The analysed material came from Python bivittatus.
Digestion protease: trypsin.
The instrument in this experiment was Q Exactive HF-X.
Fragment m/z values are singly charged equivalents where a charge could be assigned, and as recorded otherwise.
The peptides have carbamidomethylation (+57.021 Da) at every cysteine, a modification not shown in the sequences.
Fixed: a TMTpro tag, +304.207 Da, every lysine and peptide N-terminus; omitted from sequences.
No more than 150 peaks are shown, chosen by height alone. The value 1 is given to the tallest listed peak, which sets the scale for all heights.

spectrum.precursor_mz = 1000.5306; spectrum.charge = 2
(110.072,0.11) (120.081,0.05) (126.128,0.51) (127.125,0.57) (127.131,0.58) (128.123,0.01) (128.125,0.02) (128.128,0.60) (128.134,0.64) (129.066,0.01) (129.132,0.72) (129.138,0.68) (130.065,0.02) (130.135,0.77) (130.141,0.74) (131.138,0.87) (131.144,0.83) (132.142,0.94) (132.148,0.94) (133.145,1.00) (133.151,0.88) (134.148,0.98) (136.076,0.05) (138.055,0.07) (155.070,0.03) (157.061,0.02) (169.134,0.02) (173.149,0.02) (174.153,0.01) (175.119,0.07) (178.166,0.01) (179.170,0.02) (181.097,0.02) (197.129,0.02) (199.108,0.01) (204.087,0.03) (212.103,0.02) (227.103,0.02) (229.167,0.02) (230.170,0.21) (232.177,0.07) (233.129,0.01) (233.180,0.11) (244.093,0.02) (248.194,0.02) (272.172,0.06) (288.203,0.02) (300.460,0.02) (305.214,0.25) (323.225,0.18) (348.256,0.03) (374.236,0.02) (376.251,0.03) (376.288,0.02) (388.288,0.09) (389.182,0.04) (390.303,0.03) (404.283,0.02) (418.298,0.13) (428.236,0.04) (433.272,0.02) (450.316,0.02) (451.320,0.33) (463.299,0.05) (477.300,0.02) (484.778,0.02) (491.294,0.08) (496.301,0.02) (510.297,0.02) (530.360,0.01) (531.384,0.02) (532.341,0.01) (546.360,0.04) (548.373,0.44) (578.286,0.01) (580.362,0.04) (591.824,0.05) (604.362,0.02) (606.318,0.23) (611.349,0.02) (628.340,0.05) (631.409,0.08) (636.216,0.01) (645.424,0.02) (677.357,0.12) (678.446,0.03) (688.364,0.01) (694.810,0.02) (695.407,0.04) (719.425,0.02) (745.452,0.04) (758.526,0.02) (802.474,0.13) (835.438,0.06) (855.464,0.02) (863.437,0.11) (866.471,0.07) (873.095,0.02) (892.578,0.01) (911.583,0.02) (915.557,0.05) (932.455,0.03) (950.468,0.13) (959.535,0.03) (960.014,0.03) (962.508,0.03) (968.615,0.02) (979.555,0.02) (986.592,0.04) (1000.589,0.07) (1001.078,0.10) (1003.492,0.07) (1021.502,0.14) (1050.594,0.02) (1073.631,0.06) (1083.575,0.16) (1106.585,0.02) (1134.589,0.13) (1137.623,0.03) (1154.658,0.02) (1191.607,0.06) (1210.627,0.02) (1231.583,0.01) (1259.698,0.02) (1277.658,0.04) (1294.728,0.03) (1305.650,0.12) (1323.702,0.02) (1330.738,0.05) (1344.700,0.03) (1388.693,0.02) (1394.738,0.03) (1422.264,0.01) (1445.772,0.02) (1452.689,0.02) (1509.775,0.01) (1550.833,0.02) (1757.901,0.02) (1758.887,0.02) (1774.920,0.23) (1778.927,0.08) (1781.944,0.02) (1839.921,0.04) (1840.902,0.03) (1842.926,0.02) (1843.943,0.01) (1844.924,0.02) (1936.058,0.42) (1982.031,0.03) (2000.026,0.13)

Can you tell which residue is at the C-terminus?
The residue is lysine (K).

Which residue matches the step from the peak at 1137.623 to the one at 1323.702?
Difference 186.079, in line with tryptophan (W) (residue mass 186.079).

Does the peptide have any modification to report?
Modified: yes (oxidation on M10).

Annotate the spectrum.
451.320 y1 +K | 548.373 y2 +P | 695.407 y3 +M(ox) | 866.471 y5 +GN | 979.555 y6 +L | 1050.594 y7 +A | 1137.623 y8 +S | 1323.702 y9 +W | 1394.738 y10 +A | 1509.775 y11 +D | 491.294 b1 +W | 606.318 b2 +D | 677.357 b3 +A | 863.437 b4 +W | 950.468 b5 +S | 1021.502 b6 +A | 1134.589 b7 +L | 1191.607 b8 +G | 1305.650 b9 +N | 1452.689 b10 +M(ox) | 530.360 y2-18 | 631.409 y3-64 | 745.452 y4-64 | 802.474 y5-64 | 915.557 y6-64 | 986.592 y7-64 | 1073.631 y8-64 | 1259.698 y9-64 | 1330.738 y10-64 | 1445.772 y11-64 | 932.455 b5-18 | 1003.492 b6-18 | 1388.693 b10-64 | 463.299 a1 | 835.438 a4 | 1277.658 a9 | 305.214 cleaved tag | 126.128 reporter | 127.125 reporter | 127.131 reporter | 128.123 reporter | 128.125 reporter | 128.128 reporter | 128.134 reporter | 129.132 reporter | 129.138 reporter | 130.135 reporter | 130.141 reporter | 131.138 reporter | 131.144 reporter | 132.142 reporter | 132.148 reporter | 133.145 reporter | 133.151 reporter | 134.148 reporter

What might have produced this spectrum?
WDAWSALGNM(ox)PK
Probability: 0.99

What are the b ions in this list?
b1, b2, b3, b4, b5, b6, b7, b8, b9 and b10.

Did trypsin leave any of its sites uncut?
It has none.

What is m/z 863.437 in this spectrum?
m/z 863.437 is assigned as b4, that is, the first 4 residues (WDAW), charge 1+.

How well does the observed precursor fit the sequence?
Taking 1000.5314 as the calculated m/z, the error equals -0.8 ppm.